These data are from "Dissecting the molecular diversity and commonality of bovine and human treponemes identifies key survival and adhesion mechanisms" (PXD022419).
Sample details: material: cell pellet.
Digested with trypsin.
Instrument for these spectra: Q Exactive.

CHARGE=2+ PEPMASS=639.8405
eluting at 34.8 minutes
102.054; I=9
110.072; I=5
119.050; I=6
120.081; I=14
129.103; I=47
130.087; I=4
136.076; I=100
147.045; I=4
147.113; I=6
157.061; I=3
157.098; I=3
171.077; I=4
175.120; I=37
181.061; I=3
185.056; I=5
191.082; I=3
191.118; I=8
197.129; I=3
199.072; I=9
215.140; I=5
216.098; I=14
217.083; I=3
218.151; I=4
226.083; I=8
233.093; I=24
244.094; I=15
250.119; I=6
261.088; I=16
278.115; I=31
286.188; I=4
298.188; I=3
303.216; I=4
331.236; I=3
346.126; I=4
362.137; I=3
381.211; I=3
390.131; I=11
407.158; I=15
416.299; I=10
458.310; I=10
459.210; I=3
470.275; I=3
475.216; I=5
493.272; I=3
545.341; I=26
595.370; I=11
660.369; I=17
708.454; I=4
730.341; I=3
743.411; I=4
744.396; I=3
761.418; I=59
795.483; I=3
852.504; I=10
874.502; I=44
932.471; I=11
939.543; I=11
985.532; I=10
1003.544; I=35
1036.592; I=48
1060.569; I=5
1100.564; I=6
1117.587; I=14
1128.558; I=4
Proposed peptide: AFKGDSLNDLAK
Confidence: very likely, 90%
PTMs: none
Chemical formula: C56H91N15O19
Monoisotopic mass: 1277.6616 Da
Precursor error: +3.8 ppm
Matched intensity: 13%
Bonds covered: 5 of 11
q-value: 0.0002
Precursor neutral mass: 1277.666 Da
Assigned peaks:
ion	m/z
imm. F	120.08
y_1-H2O+	129.10
y_1-NH3+	130.09
y_1+	147.11
a_2+	191.12
y_2+	218.15
y_3+	331.24
y_9+	932.47
y_10+	1060.57
Looks chimeric with: YNELTDELKR [z=2] - y_1+ 175.12, b_2+ 278.12, y_2+ 303.22, b_3+ 407.16, y_3+ 416.30, y_4+ 545.34, y_5+ 660.37, y_6+ 761.42, y_7+ 874.50, y_8+ 1003.54, y_9+ 1117.59